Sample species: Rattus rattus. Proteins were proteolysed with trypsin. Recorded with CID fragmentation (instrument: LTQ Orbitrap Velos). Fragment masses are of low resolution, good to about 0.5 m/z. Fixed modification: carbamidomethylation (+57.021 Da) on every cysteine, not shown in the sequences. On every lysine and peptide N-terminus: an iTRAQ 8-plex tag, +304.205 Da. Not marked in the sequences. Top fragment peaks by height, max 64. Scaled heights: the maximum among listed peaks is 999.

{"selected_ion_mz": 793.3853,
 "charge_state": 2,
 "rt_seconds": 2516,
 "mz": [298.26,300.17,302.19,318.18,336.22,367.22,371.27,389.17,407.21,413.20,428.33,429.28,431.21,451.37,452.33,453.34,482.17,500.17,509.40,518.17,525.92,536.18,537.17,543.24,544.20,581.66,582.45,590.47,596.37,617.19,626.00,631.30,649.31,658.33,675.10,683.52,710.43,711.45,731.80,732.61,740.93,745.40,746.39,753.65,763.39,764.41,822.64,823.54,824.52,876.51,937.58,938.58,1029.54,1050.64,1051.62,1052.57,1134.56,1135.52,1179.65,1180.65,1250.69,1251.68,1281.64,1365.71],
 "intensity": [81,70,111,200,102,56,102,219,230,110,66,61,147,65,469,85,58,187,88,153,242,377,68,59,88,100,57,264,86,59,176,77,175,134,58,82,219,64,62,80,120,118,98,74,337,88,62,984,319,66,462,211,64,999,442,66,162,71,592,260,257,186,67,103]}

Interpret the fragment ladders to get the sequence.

A neutral mass of 1584.756 Da follows from the precursor at m/z 793.3853 with charge 2+.

Take water plus a proton (19.018) as the start and read the y series from the C-terminus:
y 336.22: +317.20 = possibly M + W
y 407.21: +70.99 = A
y 536.18: +128.97 = E
y 649.31: +113.13 = L/I
y 763.39: +114.08 = N
y 876.51: +113.12 = L/I
y 1134.56: +258.05 = a mass that would fit E + E
How far from the last y ion to MH+? 451.20 = F with the terminal +304.21

b series, read from the N-terminus, starting from a proton (1.007):
b1 452.33: +451.32 = F with the terminal +304.21
b2 509.40: +57.07 = G
b3 596.37: +86.97 = S
b4 710.43: +114.06 = N
b5 823.54: +113.11 = L/I
b6 937.58: +114.04 = N
b7 1050.64: +113.06 = L/I
b8 1179.65: +129.01 = E
b9 1250.69: +71.04 = A
b10 1365.71: +115.02 = D
MH+ - H2O - last b ion: 202.04 = possibly A + M, or D + S, or T + T

So far the sequence reads FGSNLNLEAD[gap 202.04], with masses in place of the unread parts. Each L may be isoleucine.

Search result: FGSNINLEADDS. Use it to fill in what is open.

202.04 = DS (calculated 202.059)
The whole peptide comes to 1584.757 Da, against 1584.756 measured.

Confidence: high
Fragment assignments:
mz,ion
336.22,y3
407.21,y4
536.18,y5
649.31,y6
763.39,y7
876.51,y8
1134.56,y11
452.33,b1
509.40,b2
596.37,b3
710.43,b4
823.54,b5
937.58,b6
1050.64,b7
1179.65,b8
1250.69,b9
1365.71,b10
318.18,y3-H2O
389.17,y4-H2O
518.17,y5-H2O
631.30,y6-H2O
745.40,y7-H2O
453.34,b1 iso1
537.17,y5 iso1
711.45,b4 iso1
764.41,y7 iso1
824.52,b5 iso1
938.58,b6 iso1
1051.62,b7 iso1
1135.52,y11 iso1
1180.65,b8 iso1
1251.68,b9 iso1